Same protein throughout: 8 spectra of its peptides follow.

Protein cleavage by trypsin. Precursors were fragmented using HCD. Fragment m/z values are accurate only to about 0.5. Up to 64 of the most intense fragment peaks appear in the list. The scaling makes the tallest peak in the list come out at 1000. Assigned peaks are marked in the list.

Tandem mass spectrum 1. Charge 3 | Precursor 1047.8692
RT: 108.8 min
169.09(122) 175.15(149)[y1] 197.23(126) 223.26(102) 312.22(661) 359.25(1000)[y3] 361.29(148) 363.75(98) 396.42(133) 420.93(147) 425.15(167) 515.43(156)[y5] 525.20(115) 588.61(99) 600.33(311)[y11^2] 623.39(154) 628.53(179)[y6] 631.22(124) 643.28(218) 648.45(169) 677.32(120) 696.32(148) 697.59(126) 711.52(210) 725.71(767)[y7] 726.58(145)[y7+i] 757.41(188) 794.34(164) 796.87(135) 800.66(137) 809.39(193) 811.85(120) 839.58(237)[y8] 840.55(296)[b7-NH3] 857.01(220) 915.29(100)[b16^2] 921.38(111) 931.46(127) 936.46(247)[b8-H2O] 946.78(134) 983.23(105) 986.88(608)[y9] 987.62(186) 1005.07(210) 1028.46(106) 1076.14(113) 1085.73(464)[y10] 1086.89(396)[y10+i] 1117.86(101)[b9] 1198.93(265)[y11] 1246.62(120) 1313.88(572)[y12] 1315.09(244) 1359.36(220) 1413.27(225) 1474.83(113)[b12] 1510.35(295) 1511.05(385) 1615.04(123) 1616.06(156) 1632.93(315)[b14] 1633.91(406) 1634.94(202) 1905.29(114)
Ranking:
1. IVRPEDM[+15.9949]PYLEDGTPVDIVFNPLGVPSR: 98%

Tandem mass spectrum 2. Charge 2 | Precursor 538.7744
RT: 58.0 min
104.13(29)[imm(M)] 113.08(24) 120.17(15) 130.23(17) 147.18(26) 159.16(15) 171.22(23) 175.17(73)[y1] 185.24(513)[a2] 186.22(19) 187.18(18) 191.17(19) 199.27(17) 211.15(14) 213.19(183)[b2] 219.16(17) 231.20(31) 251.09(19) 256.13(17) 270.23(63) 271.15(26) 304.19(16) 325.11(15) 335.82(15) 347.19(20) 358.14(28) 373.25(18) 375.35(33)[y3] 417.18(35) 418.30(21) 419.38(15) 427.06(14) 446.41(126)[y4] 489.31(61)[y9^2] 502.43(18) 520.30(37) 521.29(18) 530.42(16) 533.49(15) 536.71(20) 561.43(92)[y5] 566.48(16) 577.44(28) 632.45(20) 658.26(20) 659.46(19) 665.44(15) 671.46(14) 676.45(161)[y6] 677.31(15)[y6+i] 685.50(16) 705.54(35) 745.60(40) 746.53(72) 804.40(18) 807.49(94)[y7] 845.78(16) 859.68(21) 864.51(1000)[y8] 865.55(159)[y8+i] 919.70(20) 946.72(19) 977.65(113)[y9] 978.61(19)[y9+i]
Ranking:
1. VLGMDDASIR: 99%

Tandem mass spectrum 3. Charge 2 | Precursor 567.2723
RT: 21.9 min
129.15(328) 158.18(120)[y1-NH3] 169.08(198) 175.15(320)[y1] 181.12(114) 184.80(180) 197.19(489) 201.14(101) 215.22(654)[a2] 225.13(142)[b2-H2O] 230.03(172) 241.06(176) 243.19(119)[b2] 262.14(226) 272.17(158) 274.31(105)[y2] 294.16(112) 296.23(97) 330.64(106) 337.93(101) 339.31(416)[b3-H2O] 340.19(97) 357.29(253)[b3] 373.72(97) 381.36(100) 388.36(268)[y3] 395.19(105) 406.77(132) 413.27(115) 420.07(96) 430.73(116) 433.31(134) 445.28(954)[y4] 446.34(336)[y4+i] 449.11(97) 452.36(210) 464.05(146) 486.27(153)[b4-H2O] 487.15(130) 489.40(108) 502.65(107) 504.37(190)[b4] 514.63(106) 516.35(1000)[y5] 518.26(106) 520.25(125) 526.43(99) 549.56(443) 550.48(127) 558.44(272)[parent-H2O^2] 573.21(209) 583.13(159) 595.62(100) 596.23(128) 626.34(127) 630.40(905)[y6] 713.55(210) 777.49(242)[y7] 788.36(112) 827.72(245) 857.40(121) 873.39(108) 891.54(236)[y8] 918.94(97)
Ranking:
1. ELNM[+15.9949]NAGNVR: 99%

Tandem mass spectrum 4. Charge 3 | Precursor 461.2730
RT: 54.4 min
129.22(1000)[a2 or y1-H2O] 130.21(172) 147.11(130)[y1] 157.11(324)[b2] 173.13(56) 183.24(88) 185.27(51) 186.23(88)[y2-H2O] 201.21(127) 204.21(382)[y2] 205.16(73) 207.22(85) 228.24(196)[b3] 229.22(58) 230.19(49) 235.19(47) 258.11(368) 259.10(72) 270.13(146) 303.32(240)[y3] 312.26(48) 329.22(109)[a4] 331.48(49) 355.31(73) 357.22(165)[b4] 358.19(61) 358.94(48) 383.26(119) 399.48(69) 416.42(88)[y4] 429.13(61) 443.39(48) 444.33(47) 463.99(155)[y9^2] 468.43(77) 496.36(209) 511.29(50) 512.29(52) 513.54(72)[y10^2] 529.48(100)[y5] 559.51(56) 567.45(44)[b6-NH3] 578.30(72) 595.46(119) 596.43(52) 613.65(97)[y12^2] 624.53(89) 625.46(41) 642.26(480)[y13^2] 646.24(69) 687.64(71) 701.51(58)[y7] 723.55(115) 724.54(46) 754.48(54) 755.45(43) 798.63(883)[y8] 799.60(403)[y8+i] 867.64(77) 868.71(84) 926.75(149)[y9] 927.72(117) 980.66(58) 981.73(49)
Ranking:
1. VGAEVKPGDILVGK: 99%

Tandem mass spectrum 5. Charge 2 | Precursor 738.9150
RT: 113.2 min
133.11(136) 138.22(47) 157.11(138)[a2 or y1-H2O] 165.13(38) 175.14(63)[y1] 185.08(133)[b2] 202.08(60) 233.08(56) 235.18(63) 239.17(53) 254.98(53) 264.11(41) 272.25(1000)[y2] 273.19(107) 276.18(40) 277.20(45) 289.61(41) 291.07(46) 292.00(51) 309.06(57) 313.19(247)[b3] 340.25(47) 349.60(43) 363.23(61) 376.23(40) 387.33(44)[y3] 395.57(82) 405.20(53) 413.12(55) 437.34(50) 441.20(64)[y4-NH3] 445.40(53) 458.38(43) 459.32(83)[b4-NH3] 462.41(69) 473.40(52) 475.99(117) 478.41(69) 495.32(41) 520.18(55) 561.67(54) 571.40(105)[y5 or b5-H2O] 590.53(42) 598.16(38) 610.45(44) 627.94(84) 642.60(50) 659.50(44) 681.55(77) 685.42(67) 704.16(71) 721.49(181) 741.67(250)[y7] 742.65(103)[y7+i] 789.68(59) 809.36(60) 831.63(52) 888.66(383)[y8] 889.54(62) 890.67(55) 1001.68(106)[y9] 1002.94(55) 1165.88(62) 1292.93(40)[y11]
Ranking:
1. AIQYLFGLLADPR: 99%

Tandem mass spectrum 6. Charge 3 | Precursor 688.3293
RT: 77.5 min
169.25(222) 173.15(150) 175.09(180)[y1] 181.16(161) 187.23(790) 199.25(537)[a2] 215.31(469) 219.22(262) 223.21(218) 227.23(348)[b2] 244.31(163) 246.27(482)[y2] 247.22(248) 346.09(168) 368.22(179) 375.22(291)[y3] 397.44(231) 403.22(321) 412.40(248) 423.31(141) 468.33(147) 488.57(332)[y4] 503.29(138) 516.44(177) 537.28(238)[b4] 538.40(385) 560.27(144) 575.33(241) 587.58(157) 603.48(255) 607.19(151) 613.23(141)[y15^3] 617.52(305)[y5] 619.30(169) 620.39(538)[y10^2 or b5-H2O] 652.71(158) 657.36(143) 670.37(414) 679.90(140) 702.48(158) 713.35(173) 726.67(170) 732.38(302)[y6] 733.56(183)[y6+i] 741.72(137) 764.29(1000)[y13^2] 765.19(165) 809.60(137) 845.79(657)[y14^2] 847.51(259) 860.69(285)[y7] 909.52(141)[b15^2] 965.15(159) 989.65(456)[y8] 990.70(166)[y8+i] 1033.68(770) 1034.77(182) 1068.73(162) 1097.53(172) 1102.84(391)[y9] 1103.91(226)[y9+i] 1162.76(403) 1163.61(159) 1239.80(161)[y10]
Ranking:
1. [-17.0265]-QDFYTSVHIEKDEIEAR: 99%

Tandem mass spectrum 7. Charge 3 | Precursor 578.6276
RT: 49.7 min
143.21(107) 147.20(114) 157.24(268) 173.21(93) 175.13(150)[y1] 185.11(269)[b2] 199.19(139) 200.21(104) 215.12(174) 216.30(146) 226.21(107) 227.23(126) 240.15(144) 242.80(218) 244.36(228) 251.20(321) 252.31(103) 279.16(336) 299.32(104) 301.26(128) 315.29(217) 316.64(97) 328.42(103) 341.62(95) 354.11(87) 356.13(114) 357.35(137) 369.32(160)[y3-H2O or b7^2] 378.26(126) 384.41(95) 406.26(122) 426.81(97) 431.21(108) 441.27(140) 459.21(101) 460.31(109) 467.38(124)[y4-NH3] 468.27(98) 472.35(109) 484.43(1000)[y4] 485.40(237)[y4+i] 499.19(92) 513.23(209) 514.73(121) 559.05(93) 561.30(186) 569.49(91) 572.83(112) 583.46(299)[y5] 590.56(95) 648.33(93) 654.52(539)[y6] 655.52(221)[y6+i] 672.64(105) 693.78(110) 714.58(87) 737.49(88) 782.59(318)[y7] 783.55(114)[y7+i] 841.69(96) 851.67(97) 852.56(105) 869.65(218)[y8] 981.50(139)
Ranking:
1. ALM[+15.9949]GSNM[+15.9949]QSQAVPLVR: 99%

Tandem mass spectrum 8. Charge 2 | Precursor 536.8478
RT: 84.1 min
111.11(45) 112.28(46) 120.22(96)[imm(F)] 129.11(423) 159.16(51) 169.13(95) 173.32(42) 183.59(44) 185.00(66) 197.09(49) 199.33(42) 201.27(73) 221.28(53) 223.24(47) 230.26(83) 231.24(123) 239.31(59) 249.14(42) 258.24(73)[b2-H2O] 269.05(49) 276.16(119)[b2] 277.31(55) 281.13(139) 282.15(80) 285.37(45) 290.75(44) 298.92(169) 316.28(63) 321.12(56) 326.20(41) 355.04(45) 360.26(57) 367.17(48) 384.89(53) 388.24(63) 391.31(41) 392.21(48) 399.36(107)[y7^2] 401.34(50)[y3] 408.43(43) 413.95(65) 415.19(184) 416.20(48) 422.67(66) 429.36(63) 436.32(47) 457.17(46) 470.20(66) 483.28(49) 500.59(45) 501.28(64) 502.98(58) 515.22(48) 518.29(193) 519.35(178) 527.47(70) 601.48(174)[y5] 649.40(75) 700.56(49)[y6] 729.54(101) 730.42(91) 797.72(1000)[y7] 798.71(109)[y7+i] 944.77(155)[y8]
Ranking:
1. KFPVSLLLR: 99%

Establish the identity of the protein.
DNA-directed RNA polymerase subunit beta (rpoB, Q9RVV9).

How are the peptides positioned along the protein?
KFPVSLLLR (206-214), VLGMDDASIR (215-224), AIQYLFGLLADPR (268-280), ALMGSNMQSQAVPLVR (588-603), ELNMNAGNVR (651-660), QDFYTSVHIEKDEIEAR (736-752), VGAEVKPGDILVGK (784-797), IVRPEDMPYLEDGTPVDIVFNPLGVPSR (891-918).

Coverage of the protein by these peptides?
Coverage by residue: 117 of 1159 (10%).